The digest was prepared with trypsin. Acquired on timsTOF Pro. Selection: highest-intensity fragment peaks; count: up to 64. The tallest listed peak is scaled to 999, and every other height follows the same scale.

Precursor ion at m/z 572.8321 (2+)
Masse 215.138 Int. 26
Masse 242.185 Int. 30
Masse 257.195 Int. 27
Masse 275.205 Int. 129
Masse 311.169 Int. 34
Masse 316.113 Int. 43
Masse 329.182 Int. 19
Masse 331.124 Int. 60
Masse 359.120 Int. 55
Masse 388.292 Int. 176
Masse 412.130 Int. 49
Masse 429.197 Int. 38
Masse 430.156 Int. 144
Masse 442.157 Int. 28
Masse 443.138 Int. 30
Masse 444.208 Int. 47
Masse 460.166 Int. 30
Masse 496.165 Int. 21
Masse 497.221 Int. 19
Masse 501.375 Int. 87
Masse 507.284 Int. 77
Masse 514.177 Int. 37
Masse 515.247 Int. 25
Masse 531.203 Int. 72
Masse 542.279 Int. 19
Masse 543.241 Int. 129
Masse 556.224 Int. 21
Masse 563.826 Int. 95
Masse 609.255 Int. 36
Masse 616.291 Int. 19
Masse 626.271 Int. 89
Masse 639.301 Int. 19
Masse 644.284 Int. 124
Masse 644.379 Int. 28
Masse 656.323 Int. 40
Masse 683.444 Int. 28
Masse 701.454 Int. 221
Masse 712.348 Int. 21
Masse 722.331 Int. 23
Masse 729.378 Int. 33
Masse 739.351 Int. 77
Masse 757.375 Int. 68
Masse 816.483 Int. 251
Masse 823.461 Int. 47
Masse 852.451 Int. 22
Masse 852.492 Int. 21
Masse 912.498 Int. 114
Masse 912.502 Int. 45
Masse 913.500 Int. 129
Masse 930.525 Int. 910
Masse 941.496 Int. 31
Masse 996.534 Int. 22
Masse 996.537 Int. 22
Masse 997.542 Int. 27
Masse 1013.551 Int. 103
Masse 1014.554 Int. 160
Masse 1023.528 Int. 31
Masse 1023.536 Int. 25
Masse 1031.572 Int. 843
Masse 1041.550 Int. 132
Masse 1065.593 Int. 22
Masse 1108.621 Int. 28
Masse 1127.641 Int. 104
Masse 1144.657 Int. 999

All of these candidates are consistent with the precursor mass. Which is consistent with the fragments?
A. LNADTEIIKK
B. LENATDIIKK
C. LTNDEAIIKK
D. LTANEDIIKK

LTNDEAIIKK, labeled C. For the b and y ions, the match counts are 7 for A, 6 for B, 12 for C and 8 for D.

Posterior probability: 0.99
Interpreted peaks: 215.138 -> b2, 242.185 -> IK internal, 257.195 -> y2-H2O, 275.205 -> y2, 311.169 -> b3-H2O, 316.113 -> DEA internal, 329.182 -> b3, 331.124 -> TND internal, 359.120 -> NDE internal, 388.292 -> y3, 429.197 -> DEAI internal, 430.156 -> NDEA internal, 444.208 -> b4, 460.166 -> TNDE internal, 501.375 -> y4, 507.284 -> y9-H2O++, 556.224 -> b5-NH3, 563.826 -> parent-H2O++, 616.291 -> a6, 644.284 -> b6, 683.444 -> y6-H2O, 701.454 -> y6, 729.378 -> a7, 757.375 -> b7, 816.483 -> y7, 852.451 -> b8-H2O, 913.500 -> y8-NH3, 930.525 -> y8, 1014.554 -> y9-NH3, 1031.572 -> y9, 1144.657 -> parent